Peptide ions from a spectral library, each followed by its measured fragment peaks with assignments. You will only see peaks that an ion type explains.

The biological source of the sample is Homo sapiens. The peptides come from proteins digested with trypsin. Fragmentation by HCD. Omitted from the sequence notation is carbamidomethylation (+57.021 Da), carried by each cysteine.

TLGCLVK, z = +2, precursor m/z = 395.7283
129.102  12.6 (y1-H2O)
130.086  10.5 (y1-NH3)
147.113  17.6 (y1)
187.144  100.0 (a2)
197.128  6.0 (b2-H2O)
215.139  8.7 (b2)
246.181  9.9 (y2)
331.143  30.1 (internal LGC)
359.266  5.3 (y3)
430.212  4.6 (internal GCLV)
545.280  14.1 (b5)
576.318  41.8 (y5)
689.403  8.4 (y6)
Probability: 95%

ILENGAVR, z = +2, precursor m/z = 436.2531
158.092  2.8 (y1-NH3)
175.119  19.7 (y1)
199.180  54.9 (a2)
215.139  6.3 (internal LE-CO)
227.176  14.5 (b2)
243.108  2.8 (internal NGA)
243.135  4.0 (internal LE)
257.160  6.5 (y2-NH3)
274.188  4.5 (y2)
283.106  2.2 (internal ENG-H2O)
301.114  1.8 (internal ENG)
328.197  1.1 (y3-NH3)
342.178  1.1 (internal NGAV)
345.225  1.5 (y3)
372.152  2.6 (internal ENGA)
385.220  1.6 (y4-NH3)
402.246  9.8 (y4)
499.261  5.7 (y5-NH3)
516.289  41.6 (y5)
627.320  10.5 (y6-H2O)
628.308  10.3 (y6-NH3)
645.331  100.0 (y6)
741.393  2.8 (y7-NH3)
758.415  47.5 (y7)
Probability: 99%

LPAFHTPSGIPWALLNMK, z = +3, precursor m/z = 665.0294
110.071  18.1 (imm H)
120.081  23.9 (imm F)
129.102  37.1 (y1-H2O)
130.086  15.2 (y1-NH3)
147.112  30.2 (y1)
157.133  35.6 (internal AL-CO)
159.091  26.6 (imm W)
169.097  10.0 (internal PA)
183.150  11.1 (a2)
185.128  30.1 (internal AL)
211.145  9.4 (b2)
228.134  15.0 (internal LN)
239.114  8.6 (internal HT)
256.145  50.3 (internal PW-CO)
278.154  16.1 (y2)
284.139  42.4 (internal PW)
355.176  38.8 (internal PWA)
375.171  11.9 (y3-NH3)
392.196  33.2 (y3)
453.227  14.2 (internal PAFH)
468.260  24.2 (internal IPWA)
486.771  52.3 (y8²⁺)
505.280  29.1 (y4)
538.314  7.8 (a5)
554.271  21.3 (internal PAFHT)
566.306  16.7 (b5)
581.341  9.2 (internal PWALL)
618.366  39.8 (y5)
649.341  21.0 (b6-H2O)
667.355  49.7 (b6)
689.401  100.0 (y6)
875.482  65.1 (y7)
880.472  13.0 (a9)
890.451  34.1 (b9-H2O)
908.464  63.6 (b9)
972.534  63.0 (y8)
993.548  20.1 (a10)
1003.534  11.2 (b10-H2O)
1021.548  33.2 (b10)
Probability: 99%

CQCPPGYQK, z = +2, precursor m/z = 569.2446
129.102  42.3 (y1-H2O)
130.086  12.3 (y1-NH3)
133.043  47.9 (a1)
136.076  16.3 (imm Y)
147.113  17.1 (y1)
257.161  5.8 (y2-H2O)
258.144  10.6 (y2-NH3)
271.086  6.4 (b2-H2O)
272.070  19.3 (b2-NH3)
275.172  6.0 (y2)
289.097  44.5 (b2)
318.147  4.5 (internal PGY)
345.185  5.1 (y6²⁺)
415.197  8.9 (internal PPGY)
421.133  3.4 (a3)
432.103  3.5 (b3-NH3)
446.206  7.5 (internal PGYQ)
449.127  19.8 (b3)
495.261  8.7 (y4)
543.257  10.4 (internal PPGYQ)
592.310  35.4 (y5)
689.362  100.0 (y6)
849.391  17.7 (y7)
960.424  4.8 (y8-NH3)
Probability: 99%

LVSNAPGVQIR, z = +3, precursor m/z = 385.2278
158.093  32.4 (y1-NH3)
175.119  80.1 (y1)
185.165  65.4 (a2)
213.159  26.7 (b2)
254.150  7.6 (internal PGV)
271.175  8.5 (y2-NH3)
273.120  30.7 (internal SNA)
288.203  23.6 (y2)
335.205  41.6 (y6²⁺)
396.226  7.9 (b4-H2O)
399.236  8.8 (y3-NH3)
515.327  24.9 (y4)
555.323  8.1 (y5-NH3)
572.351  100.0 (y5)
652.377  9.2 (y6-NH3)
669.404  84.3 (y6)
Probability: 99%